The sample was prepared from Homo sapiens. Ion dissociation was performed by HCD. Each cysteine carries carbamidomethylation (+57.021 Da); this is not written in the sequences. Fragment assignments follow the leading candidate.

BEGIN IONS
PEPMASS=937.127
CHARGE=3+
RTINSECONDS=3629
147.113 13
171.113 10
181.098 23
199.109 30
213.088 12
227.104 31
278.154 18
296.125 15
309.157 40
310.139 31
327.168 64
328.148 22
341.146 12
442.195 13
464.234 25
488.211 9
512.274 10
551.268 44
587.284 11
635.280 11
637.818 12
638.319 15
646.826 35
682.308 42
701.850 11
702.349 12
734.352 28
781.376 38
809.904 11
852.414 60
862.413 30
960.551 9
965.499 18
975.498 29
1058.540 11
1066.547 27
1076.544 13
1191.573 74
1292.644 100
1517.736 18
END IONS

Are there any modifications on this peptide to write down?
No, nothing to report.

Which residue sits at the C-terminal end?
Lysine, i.e. K.

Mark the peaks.
147.113	y1
278.154	y2
464.234	y3
551.268	y4
682.308	y5
781.376	y6
852.414	y7
965.499	y8
1066.547	y9
1292.644	y11
646.826	y11^2
809.904	y14^2
488.211	b4
635.280	b5
734.352	b6
862.413	b7
975.498	b8
1076.544	b9
1191.573	b10
1517.736	b13
637.818	y11-18^2
701.850	y12-18^2
1058.540	b9-18
171.113	internal AV
181.098	internal PT-18
199.109	internal PT
213.088	internal PD
227.104	internal PE
309.157	internal PTQ-18
327.168	internal PTQ
341.146	internal PDQ
442.195	internal DPTQ
512.274	internal PETIA
587.284	internal PDQFV
638.319	y11-18^2 13C
702.349	y12-18^2 13C

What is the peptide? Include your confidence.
{"FPDQFVQITDPTQPETIAVMSWMK": 0.99}

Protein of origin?
Carboxypeptidase D (CPD, O75976), residues 637 to 660.

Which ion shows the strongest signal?
m/z: 1292.644 | Ion: y11 | Description: the last 11 residues (PETIAVMSWMK), charge 1+